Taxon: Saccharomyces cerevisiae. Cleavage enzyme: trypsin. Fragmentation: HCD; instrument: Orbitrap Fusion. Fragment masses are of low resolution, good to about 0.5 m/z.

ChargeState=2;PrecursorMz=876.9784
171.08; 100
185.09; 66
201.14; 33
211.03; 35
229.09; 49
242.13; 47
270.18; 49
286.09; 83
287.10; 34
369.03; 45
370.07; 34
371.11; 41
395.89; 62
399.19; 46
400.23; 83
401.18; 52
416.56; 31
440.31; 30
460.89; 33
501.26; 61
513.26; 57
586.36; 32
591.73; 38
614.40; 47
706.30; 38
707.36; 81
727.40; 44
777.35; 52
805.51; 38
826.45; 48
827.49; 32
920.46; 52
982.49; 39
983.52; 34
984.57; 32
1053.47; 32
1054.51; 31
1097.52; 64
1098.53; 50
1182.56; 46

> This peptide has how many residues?
A total of 18 residues.

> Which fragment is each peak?
y4	400.23
y5 +I	513.26
y8 +DVV	826.45
y10 +GV	982.49
y11 +D	1097.52
b2 +VA	171.08
b3 +V	270.18
b4 +E	399.19
y2 or a3	242.13
y8 isotope	827.49
y11 isotope	1098.53

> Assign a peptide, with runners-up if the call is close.
VAVETGVDGVDVVIGTSK(+8.01) (0.99)